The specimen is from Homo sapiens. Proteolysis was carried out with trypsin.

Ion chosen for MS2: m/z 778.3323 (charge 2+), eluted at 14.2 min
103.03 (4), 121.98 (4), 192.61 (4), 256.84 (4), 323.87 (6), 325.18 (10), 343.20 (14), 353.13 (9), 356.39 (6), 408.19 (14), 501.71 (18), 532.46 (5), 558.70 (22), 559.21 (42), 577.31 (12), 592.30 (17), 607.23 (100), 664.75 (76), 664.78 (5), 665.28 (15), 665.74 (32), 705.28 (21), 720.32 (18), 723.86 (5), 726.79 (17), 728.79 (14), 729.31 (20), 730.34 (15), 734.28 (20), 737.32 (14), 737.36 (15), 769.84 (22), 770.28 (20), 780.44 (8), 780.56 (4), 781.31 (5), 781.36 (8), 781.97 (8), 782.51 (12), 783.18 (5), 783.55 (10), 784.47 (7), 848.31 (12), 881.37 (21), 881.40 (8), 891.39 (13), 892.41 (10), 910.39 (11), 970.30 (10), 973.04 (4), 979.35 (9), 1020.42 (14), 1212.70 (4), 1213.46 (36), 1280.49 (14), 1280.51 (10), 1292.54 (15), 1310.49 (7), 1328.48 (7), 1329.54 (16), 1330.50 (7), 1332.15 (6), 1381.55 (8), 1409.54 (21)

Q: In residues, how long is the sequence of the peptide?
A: Its length is 12 residues.

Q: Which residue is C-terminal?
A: It is lysine (K).

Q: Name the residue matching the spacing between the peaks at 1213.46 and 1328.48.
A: The difference is 115.02, which corresponds to aspartate (D), residue mass 115.03.

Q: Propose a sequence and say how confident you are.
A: VKDPHY[Phospho]AEMEEK [99%]

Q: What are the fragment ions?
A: 325.18 (b(3)-H2O), 343.20 (b(3)), 501.71 (b(8)-H2O++), 577.31 (b(5)), 607.23 (y(9)++), 664.75 (y(10)++), 665.28 (y(5)), 705.28 (b(11)++), 728.79 (y(11)++), 979.35 (y(7)), 1020.42 (b(8)), 1213.46 (y(9)), 1280.51 (b(10)), 1310.49 (y(10)-H2O), 1328.48 (y(10)), 1381.55 (a(11)), 1409.54 (b(11))

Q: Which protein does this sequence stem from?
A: Chromodomain-helicase-DNA-binding protein 3 (CHD3, Q12873), residues 609 to 620.

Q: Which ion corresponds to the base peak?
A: m/z 607.23 corresponds to y(9)++, i.e. the last 9 residues (PHYAEMEEK), charge 2+.

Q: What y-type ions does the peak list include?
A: y5, y7, y9, y10 and y11.